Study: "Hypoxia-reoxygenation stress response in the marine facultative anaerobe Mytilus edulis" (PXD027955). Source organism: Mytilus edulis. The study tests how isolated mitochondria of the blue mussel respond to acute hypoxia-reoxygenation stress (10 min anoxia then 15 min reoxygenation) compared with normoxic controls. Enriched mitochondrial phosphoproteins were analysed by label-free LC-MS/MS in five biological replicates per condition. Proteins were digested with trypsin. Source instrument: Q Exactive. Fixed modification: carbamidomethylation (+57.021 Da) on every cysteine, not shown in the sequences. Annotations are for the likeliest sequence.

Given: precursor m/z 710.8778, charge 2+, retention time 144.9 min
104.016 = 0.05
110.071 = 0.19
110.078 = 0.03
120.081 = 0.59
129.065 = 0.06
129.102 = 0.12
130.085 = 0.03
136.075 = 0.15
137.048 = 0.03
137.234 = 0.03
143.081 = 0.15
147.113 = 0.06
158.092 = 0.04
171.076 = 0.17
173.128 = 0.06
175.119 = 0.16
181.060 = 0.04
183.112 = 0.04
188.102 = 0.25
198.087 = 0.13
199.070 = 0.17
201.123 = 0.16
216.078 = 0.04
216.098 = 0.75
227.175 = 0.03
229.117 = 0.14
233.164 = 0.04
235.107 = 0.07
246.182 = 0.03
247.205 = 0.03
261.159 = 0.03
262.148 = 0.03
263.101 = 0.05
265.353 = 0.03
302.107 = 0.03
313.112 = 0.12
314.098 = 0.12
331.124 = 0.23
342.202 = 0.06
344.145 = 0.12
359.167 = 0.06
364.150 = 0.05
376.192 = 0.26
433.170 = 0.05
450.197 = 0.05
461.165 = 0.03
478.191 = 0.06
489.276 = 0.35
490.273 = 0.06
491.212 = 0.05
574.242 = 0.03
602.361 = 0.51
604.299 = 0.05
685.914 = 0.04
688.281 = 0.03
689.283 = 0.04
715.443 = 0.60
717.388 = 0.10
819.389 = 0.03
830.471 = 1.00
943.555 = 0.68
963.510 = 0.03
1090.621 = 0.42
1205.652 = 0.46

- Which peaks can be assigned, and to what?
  [(120.081, "F immonium"), (158.092, "y1-NH3"), (175.119, "y1"), (188.102, "a2"), (198.087, "b2-H2O"), (199.070, "b2-NH3"), (201.123, "int. LD-CO"), (216.098, "b2"), (227.175, "int. IL"), (229.117, "int. LD"), (233.164, "int. FL-CO"), (235.107, "int. DF-CO"), (261.159, "int. FL"), (262.148, "y2"), (263.101, "int. DF"), (313.112, "b3-H2O"), (314.098, "b3-NH3"), (331.124, "b3"), (342.202, "int. LDI"), (359.167, "y3-NH3"), (364.150, "int. TDF"), (376.192, "y3"), (450.197, "a4"), (461.165, "b4-NH3"), (478.191, "b4"), (489.276, "y4"), (491.212, "int. DFLD"), (574.242, "b5-NH3"), (602.361, "y5"), (689.283, "b6-NH3"), (715.443, "y6"), (819.389, "b7"), (830.471, "y7"), (943.555, "y8"), (1090.621, "y9"), (1205.652, "y10")]

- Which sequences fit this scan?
  NTDFLDILINSR (prob. 99%)

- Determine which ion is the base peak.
  m/z 830.471 is due to y7, that is, the last 7 residues (DILINSR), charge 1+.